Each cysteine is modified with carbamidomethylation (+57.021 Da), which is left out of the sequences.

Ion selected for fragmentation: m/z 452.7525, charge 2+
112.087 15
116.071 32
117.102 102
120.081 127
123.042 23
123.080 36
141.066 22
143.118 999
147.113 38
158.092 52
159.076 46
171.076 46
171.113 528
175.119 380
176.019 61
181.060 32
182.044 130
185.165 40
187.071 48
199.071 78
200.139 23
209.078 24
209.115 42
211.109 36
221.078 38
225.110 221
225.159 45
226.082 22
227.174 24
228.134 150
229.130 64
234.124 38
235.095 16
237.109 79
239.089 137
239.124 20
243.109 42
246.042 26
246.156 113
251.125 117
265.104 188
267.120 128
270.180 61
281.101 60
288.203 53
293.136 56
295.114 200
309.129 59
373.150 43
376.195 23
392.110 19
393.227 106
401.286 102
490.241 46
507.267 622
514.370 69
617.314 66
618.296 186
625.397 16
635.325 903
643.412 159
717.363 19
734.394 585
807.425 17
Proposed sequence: GLVQNFAR 99%
Modifications: none
Calculated mass: 903.4926 Da
Precursor error: -2.4 ppm
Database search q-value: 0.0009
Source protein: Iron deficiency-induced protein A (idiA, Q31L64)
Protein's organism: Synechococcus elongatus
Assigned peaks: 112.087 imm(R-NH3), 120.081 imm(F), 143.118 a(2)+, 158.092 y(1)-NH3+, 171.113 b(2)+, 175.119 y(1)+, 200.139 int. VQ-CO, 228.134 int. VQ, 229.130 y(2)-NH3+, 243.109 int. QN, 246.156 y(2)+, 270.180 b(3)+, 376.195 y(3)-NH3+, 393.227 y(3)+, 490.241 y(4)-NH3+, 507.267 y(4)+, 618.296 y(5)-NH3+, 635.325 y(5)+, 717.363 y(6)-NH3+, 734.394 y(6)+

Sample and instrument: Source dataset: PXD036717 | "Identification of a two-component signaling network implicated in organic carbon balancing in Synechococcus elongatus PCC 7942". Material from Synechococcus elongatus PCC 7942 = FACHB-805 was analysed. Proteolysis: trypsin. Note that the instrument was Q Exactive. Fragment peaks have been charge-reduced to 1+ wherever their charge could be determined.